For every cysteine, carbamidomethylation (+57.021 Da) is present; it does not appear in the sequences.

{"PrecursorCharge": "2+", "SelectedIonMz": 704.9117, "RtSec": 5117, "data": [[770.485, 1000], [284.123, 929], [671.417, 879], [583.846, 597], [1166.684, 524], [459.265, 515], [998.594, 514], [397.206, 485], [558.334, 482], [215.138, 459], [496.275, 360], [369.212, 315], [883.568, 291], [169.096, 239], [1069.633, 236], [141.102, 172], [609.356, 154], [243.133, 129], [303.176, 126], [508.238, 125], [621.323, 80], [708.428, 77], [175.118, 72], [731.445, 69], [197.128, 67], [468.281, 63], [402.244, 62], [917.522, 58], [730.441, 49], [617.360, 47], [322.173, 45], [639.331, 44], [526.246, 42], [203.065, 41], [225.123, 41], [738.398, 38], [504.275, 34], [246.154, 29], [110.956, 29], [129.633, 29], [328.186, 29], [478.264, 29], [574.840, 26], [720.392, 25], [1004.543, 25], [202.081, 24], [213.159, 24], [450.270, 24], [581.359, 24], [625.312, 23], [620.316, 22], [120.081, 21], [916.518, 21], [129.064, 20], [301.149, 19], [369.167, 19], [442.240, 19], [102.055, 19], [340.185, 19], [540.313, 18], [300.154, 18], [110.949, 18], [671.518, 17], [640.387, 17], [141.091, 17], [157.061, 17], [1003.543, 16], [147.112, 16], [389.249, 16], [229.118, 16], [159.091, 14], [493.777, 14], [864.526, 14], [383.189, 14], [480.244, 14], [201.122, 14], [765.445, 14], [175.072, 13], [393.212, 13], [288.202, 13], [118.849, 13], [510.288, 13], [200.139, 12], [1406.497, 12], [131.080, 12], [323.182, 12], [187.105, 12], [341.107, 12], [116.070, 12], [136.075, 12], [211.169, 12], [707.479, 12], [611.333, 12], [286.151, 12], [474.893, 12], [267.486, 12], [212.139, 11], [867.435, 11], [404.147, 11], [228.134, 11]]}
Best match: ELPADIVIVGVGAR 0.99
Modified residues: none; Molecular formula: C63H109N17O19; Theoretical neutral mass: 1407.8086 Da; Mass error: +0.2 ppm; Intensity explained: 85%; Bonds covered: 13 of 13; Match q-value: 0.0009; Measured neutral mass: 1407.809 Da; Order not fixed by the main ion series: none
Assigned peaks: a1+ = 102.055, int GA = 129.064, int PA-CO = 141.102, int PA = 169.096, y1+ = 175.118, int DI-CO = 201.122, int IV = 213.159, a2+ = 215.138, b2-H2O+ = 225.123, int VGA = 228.134, int DI = 229.118, b2+ = 243.133, y2+ = 246.154, int PAD = 284.123, y3-NH3+ = 286.151, int ADI = 300.154, y3+ = 303.176, b3-H2O+ = 322.173, int DIV = 328.186, b3+ = 340.185, b4-H2O+ = 393.212, int LPAD = 397.206, y4+ = 402.244, y5-NH3+ = 442.240, y5+ = 459.265, int PADIV = 496.275, b5-H2O+ = 508.238, b5+ = 526.246, y6+ = 558.334, y12-H2O++ = 574.840, y12++ = 583.846, int PADIVI = 609.356, a6+ = 611.333, b6-H2O+ = 621.323, b6+ = 639.331, y13++ = 640.387, y7+ = 671.417, b7-H2O+ = 720.392, b7+ = 738.398, y8+ = 770.485, y9+ = 883.568, y10+ = 998.594, y11+ = 1069.633, y12+ = 1166.684

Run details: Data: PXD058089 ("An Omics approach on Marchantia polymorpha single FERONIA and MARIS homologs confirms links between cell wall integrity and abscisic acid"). The sample originates from Marchantia polymorpha. The sample: run type: fraction series; material: thallus with rhizoids; pooled conditions: Tak-1, Tak-2, Mpfer-1, Mpmri-1; extract: strong cation exchange fractionation; fraction: SCX fraction 6. Proteins were digested with trypsin. These are HCD spectra acquired on Q Exactive Plus.